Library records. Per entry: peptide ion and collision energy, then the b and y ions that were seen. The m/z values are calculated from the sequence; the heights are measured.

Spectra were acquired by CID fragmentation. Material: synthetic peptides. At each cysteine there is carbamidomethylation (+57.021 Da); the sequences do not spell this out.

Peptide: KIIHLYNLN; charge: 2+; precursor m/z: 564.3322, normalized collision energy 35
242.19: 12 <b2>
246.14: 46 <y2>
303.21: 2 <b5^2+>
355.27: 93 <b3>
360.19: 38 <y3>
384.74: 5 <b6^2+>
387.20: 1 <y6^2+>
441.76: 75 <b7^2+>
443.74: 2 <y7^2+>
492.33: 135 <b4>
498.31: 999 <b8^2+>
500.28: 1 <y8^2+>
523.25: 135 <y4>
605.41: 235 <b5>
636.34: 58 <y5>
768.48: 165 <b6>
773.39: 213 <y6>
882.52: 114 <b7>
886.48: 58 <y7>
995.60: 124 <b8>
999.56: 32 <y8>

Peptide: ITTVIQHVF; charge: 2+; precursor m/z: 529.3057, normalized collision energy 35
166.09: 108 <y1>
215.14: 309 <b2>
265.15: 72 <y2>
316.19: 29 <b3>
322.18: 19 <y5^2+>
371.72: 22 <y6^2+>
397.23: 372 <b7^2+>
402.21: 271 <y3>
415.26: 317 <b4>
422.24: 173 <y7^2+>
446.77: 542 <b8^2+>
472.76: 64 <y8^2+>
530.27: 1 <y4>
643.36: 747 <y5>
656.40: 94 <b6>
742.42: 243 <y6>
793.46: 147 <b7>
843.47: 999 <y7>
892.53: 302 <b8>
944.52: 85 <y8>

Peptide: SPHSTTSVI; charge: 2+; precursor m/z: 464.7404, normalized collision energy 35
132.10: 37 <y1>
185.09: 14 <b2>
205.10: 1 <b4^2+>
231.17: 90 <y2>
306.14: 8 <b6^2+>
318.20: 23 <y3>
322.15: 19 <b3>
349.66: 15 <b7^2+>
372.70: 32 <y7^2+>
399.19: 999 <b8^2+>
409.18: 50 <b4>
419.25: 41 <y4>
421.22: 6 <y8^2+>
510.23: 35 <b5>
520.30: 4 <y5>
607.33: 8 <y6>
611.28: 69 <b6>
698.31: 175 <b7>
744.39: 10 <y7>
797.38: 992 <b8>
841.44: 1 <y8>